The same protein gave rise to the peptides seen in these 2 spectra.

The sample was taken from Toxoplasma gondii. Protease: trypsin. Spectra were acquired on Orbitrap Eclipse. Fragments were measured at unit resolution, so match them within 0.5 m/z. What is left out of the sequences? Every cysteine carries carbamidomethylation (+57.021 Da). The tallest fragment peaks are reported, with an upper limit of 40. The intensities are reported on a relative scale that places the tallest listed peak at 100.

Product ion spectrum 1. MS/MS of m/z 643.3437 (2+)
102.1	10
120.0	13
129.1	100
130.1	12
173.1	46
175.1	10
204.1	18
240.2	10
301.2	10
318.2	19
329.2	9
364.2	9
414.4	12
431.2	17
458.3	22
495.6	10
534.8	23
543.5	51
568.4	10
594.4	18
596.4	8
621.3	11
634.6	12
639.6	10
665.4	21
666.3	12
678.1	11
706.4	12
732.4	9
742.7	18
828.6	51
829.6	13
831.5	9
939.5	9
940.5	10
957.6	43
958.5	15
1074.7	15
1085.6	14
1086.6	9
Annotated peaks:
204.1: y2
318.2: y3
431.2: y4
594.4: y5
665.4: y6
828.6: y7
957.6: y8
1085.6: y9
543.5: y9 2+
329.2: b3
458.3: b4
621.3: b5
129.1: y1-H2O
939.5: y8-H2O
173.1: a2
301.2: a3 or y3-NH3
940.5: y8-NH3 or a8
634.6: precursor-H2O 2+
666.3: y6 iso1
829.6: y7 iso1
958.5: y8 iso1
1086.6: y9 iso1
Candidates, best first:
- SLKEYAYLNGK (confident)

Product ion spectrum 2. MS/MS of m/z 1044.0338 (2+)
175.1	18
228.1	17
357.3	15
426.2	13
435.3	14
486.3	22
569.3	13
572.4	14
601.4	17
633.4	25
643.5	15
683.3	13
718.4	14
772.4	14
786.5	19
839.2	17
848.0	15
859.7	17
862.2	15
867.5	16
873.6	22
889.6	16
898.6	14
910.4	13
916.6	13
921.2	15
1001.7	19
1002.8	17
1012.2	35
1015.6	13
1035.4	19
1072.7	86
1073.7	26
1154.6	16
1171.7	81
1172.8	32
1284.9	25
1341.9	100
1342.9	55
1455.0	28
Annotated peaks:
175.1: y1
435.3: y3
572.4: y4
643.5: y5
772.4: y6
873.6: y7
1001.7: y8
1072.7: y9
1171.7: y10
1284.9: y11
1341.9: y12
1455.0: y13
228.1: b2
357.3: b3
486.3: b4
633.4: b5
916.6: b8
1015.6: b9
786.5: b7-NH3
898.6: b8-H2O
1035.4: precursor-H2O 2+
1073.7: y9 iso1
1172.8: y10 iso1
1342.9: y12 iso1
Candidates, best first:
- NLEEM(+15.99)IGIVAQTEAHFIR (confident)

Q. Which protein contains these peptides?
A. Myosin-B/C (O00936).

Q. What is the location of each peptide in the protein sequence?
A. SLKEYAYLNGK (316-326), NLEEMIGIVAQTEAHFIR (658-675).

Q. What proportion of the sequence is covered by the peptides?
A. 29 of its 1171 residues (2%).